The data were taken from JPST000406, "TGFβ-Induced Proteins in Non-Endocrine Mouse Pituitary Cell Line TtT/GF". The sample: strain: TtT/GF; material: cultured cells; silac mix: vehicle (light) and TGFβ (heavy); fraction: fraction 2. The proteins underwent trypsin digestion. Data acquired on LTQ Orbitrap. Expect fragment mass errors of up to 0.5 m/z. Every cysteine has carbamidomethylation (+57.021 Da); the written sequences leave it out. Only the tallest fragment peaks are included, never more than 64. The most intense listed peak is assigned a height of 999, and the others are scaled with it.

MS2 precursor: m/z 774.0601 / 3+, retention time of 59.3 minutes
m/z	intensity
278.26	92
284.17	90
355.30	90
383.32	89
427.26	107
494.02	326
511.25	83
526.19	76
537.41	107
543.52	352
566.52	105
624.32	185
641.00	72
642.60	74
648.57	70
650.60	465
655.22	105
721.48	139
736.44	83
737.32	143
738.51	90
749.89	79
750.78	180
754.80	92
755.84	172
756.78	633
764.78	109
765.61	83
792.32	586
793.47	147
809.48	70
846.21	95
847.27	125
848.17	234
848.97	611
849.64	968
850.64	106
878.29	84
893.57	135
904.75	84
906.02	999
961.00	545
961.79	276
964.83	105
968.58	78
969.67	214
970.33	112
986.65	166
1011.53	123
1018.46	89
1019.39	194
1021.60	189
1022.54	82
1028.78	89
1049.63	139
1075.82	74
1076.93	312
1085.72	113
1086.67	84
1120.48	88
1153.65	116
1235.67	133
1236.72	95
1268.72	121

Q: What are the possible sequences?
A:
#1 APDVQLNAPDVDVHGPEWNLK[Label:13C(6)] | secure, 99%

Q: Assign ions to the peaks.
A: 756.78 -> y13^2, 848.97 -> y15^2, 792.32 -> y6 or y14^2, 650.60 -> y11^2, 543.52 -> y9^2, 494.02 -> y8^2, 1076.93 -> y19^2, 969.67 -> y17^2, 1019.39 -> y18^2 or b19-18^2, 1021.60 -> b10, 624.32 -> b6, 986.65 -> y8, 721.48 -> b7-17, 1235.67 -> b12, 1085.72 -> y9, 764.78 -> b15^2, 566.52 -> y4 or y15^3, 1236.72 -> b12 M+1, 284.17 -> b3, 383.32 -> b4, 1120.48 -> b11, 878.29 -> b17^2, 1086.67 -> y9 M+1, 511.25 -> b5 or b10^2, 736.44 -> b14^2, 1022.54 -> b10 M+1, 968.58 -> y8-18, 1075.82 -> b20-18^2, 809.48 -> b8